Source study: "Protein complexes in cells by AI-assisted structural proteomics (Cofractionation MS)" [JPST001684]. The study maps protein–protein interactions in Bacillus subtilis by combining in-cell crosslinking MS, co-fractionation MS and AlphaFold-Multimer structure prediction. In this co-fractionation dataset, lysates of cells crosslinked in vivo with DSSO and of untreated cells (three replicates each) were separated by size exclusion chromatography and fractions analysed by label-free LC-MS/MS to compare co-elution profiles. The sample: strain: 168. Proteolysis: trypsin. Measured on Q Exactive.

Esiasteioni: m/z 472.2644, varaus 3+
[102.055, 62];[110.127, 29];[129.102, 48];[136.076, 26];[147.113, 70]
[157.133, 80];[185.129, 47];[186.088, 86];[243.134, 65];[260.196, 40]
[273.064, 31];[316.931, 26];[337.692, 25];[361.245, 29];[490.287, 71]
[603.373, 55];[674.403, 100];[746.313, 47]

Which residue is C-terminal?
K, lysine.

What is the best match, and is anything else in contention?
ANAELEIALETLK
Probability correct: 99%

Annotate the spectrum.
- y1, 147.113
- y2, 260.196
- y3, 361.245
- y4, 490.287
- y5, 603.373
- y6, 674.403
- b2, 186.088
- y1-H2O, 129.102
- int(IA-CO), 157.133
- int(IA), 185.129
- int(EL), 243.134
- immonium E, 102.055

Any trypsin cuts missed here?
No missed sites.

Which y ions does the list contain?
y1, y2, y3, y4, y5 and y6.